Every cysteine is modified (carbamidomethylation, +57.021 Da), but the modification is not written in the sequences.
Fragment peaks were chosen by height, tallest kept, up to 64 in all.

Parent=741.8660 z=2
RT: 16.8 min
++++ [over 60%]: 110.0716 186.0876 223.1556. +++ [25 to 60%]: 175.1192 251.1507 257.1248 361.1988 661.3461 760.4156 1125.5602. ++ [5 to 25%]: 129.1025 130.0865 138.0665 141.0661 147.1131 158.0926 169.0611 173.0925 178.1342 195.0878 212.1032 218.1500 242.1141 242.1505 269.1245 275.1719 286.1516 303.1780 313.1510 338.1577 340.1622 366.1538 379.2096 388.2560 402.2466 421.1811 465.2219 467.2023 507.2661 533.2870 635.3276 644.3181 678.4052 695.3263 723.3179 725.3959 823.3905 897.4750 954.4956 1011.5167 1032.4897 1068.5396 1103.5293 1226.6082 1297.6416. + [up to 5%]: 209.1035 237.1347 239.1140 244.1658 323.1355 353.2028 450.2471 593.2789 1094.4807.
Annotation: 175.12 is y1 +R, 303.18 is y2 +Q, 402.25 is y3 +V, 533.29 is y4 +M, 661.35 is y5 +Q, 760.42 is y6 +V, 897.48 is y7 +H, 954.50 is y8 +G, 1011.52 is y9 +G, 1068.54 is y10 +G, 1125.56 is y11 +G, 1226.61 is y12 +T, 1297.64 is y13 +A, 186.09 is b2 +AN, 257.12 is b3 +A, 723.32 is b9, 286.15 is y2-NH3, 644.32 is y5-NH3, 169.06 is b2-NH3, 239.11 is b3-H2O, 340.16 is b4-H2O, 158.09 is a2, 695.33 is a9, 173.09 is AT internal, 195.09 is GH internal, 237.13 is HV internal, 110.07 is imm. H
Peptide call: ANATGGGGHVQMVQR - 0.99
PTMs: none
Chemical formula: C59H99N23O20S
Calculated mass: 1481.7157 Da
Mass error: +1.1 ppm
Bonds covered: 13 of 14
Source protein: Polyunsaturated fatty acid 5-lipoxygenase (ALOX5, P09917)
Probably co-isolated: HIQAGQCGNQIGAK/2 at m/z 741.37, with 147.11 is y1, 218.15 is y2, 251.15 is b2, 275.17 is y3, 379.21 is b3, 388.26 is y4, 450.25 is b4, 507.27 is b5, 635.33 is b6, 1032.49 is y10, 1094.48 is b10, 1103.53 is y11

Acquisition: The sample derives from Homo sapiens. Conditions of this sample: clinical group: histologically normal; time: adult; material: monocytes; extract: basic reversed-phase peptide fractionation; method: basic reversed-phase fractionation, LTQ Orbitrap Velos; fraction: 23. Proteins were cut into peptides with trypsin. Peptide fragmentation: HCD.